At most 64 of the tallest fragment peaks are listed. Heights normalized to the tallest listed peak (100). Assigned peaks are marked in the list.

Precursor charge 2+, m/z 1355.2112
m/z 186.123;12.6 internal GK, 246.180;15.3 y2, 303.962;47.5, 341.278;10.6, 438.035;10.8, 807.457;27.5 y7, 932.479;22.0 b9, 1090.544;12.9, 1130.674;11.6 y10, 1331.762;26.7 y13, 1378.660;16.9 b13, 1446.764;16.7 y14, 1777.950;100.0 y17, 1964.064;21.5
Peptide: SSVSLSWGKPAYDGGSPIIGYLVEVK
Posterior probability: 60%
Measured neutral mass: 2708.408 Da

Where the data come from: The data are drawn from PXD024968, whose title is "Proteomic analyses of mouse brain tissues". Species of origin: Mus musculus. The digesting enzyme was trypsin. Instrument used: Q Exactive HF. Fragmentation used: HCD.